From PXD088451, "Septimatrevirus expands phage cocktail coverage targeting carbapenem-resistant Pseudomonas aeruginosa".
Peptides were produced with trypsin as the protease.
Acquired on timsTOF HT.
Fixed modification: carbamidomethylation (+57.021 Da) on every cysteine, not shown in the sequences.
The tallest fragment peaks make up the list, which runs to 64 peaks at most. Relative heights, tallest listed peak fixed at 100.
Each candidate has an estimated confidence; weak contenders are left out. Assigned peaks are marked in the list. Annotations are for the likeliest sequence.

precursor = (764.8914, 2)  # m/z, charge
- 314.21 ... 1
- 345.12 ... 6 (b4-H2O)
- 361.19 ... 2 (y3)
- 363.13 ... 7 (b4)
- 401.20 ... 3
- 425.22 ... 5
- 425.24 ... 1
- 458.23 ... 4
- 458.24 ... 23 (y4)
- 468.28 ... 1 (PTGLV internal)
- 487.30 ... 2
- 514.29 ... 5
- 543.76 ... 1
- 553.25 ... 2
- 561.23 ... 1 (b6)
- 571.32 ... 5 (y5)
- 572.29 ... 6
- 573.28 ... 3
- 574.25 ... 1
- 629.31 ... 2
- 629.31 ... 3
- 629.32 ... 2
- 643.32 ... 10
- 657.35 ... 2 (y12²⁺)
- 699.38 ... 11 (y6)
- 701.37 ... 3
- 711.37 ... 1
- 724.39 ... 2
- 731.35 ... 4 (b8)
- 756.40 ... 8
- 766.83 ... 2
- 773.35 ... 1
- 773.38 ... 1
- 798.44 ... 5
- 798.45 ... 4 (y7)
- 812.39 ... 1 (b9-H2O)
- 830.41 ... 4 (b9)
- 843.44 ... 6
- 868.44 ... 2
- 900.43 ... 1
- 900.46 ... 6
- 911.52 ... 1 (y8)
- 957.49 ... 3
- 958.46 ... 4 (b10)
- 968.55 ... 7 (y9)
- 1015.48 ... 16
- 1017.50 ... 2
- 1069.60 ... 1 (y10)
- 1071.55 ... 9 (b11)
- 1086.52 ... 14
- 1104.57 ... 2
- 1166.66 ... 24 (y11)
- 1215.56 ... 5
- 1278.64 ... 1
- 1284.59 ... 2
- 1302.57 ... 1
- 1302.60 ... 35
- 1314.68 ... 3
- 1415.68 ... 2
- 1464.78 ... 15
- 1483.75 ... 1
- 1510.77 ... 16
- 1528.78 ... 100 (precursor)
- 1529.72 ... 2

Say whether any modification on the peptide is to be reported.
Yes, it bears oxidation on M4 and deamidation on N13.

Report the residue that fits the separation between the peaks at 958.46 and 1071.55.
The spacing of 113.09 matches leucine or isoleucine (L/I), whose residue mass is 113.08.

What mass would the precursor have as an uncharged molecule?
1527.768 Da = 2 × (m/z − 1.00728).

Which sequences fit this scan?
AGSM[Oxidation]PTGLVQIPN[Deamidated]AR - 95%